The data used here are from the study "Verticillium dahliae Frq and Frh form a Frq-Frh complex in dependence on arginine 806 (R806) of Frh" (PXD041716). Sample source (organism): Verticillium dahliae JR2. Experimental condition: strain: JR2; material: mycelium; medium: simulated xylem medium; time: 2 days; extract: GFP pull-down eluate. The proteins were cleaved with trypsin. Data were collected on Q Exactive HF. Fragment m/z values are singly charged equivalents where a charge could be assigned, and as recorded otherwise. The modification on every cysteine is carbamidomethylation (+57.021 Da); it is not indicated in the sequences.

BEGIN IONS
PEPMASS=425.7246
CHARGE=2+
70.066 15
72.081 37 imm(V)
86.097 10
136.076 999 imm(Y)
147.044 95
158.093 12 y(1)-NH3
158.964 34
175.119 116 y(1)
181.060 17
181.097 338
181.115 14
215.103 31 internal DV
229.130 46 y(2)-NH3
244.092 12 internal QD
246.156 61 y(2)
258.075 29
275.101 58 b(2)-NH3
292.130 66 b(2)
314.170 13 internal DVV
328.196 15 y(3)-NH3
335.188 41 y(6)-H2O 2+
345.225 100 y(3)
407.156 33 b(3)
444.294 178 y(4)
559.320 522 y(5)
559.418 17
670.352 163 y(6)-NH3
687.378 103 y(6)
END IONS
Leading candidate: YQDVVAR - very strong
Modified residues: none; Calculated monoisotopic mass: 849.4345 Da; Bonds covered: 6 of 6; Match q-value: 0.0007; Organism: Verticillium dahliae; Measured neutral mass: 849.435 Da; Order taken from the database: none